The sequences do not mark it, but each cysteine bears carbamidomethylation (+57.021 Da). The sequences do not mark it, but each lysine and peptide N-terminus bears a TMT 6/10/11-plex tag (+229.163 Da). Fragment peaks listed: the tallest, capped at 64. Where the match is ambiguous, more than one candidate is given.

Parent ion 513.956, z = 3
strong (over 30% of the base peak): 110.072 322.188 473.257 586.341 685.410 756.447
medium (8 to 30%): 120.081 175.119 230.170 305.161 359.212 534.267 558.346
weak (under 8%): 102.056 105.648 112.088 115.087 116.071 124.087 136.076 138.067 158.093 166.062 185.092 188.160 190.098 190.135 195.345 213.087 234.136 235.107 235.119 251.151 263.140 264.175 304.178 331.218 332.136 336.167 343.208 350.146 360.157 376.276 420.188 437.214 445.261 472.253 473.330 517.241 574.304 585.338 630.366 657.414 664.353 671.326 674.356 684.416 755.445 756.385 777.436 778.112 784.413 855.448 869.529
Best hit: ENLVAIHPDFR
Match confidence: 0.99
Also possible: none found
PTMs: only the fixed ones
Elemental formula: C67[13C]4H111N18[15N]O19
Explained intensity: 89%
Bonds covered: 10 of 10
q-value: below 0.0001
From protein: von Willebrand factor A domain-containing protein 8 (Vwa8, Q8CC88)
Position in protein: 887-897
Protein's organism: Mus musculus
Order taken from the database: none
Peaks accounted for: 102.056 [E immonium], 110.072 [H immonium], 112.088 [R-NH3 immonium], 120.081 [F immonium], 158.093 [y1-NH3], 175.119 [y1], 185.092 [int. PD-CO], 213.087 [int. PD], 230.170 [intact tag], 235.119 [int. HP], 251.151 [int. IH], 304.178 [y2-H2O], 305.161 [y2-NH3], 322.188 [y2], 331.218 [a1], 336.167 [y5^2], 350.146 [int. HPD], 359.212 [b1], 360.157 [int. PDF], 420.188 [y3-NH3], 437.214 [y3], 445.261 [a2], 473.257 [b2], 517.241 [y4-NH3], 534.267 [y4], 558.346 [a3], 586.341 [b3], 657.414 [a4], 671.326 [y5], 685.410 [b4], 756.447 [b5], 784.413 [y6], 855.448 [y7], 869.529 [b6]

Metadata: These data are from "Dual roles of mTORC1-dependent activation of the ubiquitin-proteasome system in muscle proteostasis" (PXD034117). Organism(s): Mus musculus. The sample: material: skeletal muscle. Digestion of the proteins employed trypsin. Instrument for these spectra: Q Exactive HF.